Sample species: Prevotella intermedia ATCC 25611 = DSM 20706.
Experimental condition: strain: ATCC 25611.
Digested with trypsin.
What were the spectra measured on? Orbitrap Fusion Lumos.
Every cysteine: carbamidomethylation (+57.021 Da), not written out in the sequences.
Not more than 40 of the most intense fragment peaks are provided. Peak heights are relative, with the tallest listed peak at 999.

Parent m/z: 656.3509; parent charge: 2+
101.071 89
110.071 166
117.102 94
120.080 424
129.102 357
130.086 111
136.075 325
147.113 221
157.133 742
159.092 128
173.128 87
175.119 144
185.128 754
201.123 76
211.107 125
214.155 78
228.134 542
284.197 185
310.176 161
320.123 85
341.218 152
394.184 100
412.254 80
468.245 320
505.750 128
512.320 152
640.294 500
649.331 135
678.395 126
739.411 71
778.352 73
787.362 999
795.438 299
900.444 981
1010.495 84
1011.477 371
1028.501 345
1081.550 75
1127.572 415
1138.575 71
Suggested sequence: AIVQLFGDSAYK [confident, 99%]
Calculated monoisotopic mass: 1310.6871 Da; Share of listed intensity explained: 82%; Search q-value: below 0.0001; Source protein: 3-oxoacyl-[acyl-carrier-protein] synthase 2 (fabF, A0A2D3LI89); Species: Prevotella intermedia; Measured neutral mass: 1310.687 Da; Order not fixed by the main ion series: A1-I2, G7-D8, S9-A10
Fragment matches:
y1	147.113
y2	310.176
y4	468.245
y6	640.294
y7	787.362
y7++	394.184
y8	900.444
y9	1028.501
y10	1127.572
b2	185.128
b3	284.197
b4	412.254
y1-H2O	129.102
y1-NH3	130.086
y9-H2O	1010.495
y9-NH3	1011.477
y9-H2O++	505.750
a2	157.133
internal-VQ	228.134
internal-FGD	320.123
internal-IVQ	341.218
imm Q	101.071
imm F	120.080
imm Y	136.075